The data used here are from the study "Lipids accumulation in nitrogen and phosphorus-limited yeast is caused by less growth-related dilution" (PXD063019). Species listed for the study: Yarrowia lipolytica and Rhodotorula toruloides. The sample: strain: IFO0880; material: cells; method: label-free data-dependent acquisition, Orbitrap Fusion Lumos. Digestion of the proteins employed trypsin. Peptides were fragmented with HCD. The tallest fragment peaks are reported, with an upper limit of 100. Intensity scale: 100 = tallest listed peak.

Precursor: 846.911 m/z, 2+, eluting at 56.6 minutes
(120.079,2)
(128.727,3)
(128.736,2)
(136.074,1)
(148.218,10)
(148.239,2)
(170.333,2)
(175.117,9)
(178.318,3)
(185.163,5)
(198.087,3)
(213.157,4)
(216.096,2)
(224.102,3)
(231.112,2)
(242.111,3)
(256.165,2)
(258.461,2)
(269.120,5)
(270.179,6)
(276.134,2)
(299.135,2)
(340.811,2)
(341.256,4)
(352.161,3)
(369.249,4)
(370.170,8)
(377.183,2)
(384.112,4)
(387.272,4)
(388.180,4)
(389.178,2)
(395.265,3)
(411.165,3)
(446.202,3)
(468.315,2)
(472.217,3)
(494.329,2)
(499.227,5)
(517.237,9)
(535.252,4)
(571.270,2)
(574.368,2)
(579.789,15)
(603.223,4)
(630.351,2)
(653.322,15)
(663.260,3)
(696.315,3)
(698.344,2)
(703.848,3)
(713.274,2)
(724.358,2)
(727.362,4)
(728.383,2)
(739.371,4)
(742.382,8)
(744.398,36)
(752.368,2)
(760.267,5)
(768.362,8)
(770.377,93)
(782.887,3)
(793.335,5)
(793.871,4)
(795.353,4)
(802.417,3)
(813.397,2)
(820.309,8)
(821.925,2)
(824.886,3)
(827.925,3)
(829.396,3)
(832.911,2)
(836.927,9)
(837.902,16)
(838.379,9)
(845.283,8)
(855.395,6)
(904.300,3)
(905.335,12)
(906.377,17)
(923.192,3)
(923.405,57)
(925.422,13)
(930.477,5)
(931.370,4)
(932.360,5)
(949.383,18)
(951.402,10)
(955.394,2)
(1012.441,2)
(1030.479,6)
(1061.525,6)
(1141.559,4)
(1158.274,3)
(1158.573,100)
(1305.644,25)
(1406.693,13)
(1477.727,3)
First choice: GASATFPMQC(nem)SALRK
P(correct): 0.99
Other candidates: none in contention
Modified residues: N-ethylmaleimide on C10
Elemental formula: C72H117N21O22S2
Explained intensity: 33%
Observed mass: 1691.807 Da
Termini: one end was not made by the enzyme
Stretches of unproven order: G1-A2, S11-K15
Peak labels:
574.37  y5
802.42  y6
930.48  y7
1061.53  y8
1158.57  y9
579.79  y9^2
1305.64  y10
653.32  y10^2
1406.69  y11
703.85  y11^2
1477.73  y12
739.37  y12^2
782.89  y13^2
216.10  b3
388.18  b5
535.25  b6
1141.56  y9-NH3
571.27  y9-NH3^2
198.09  b3-H2O
269.12  b4-H2O
370.17  b5-H2O
517.24  b6-H2O
837.90  precursor-H2O^2
120.08  immonium F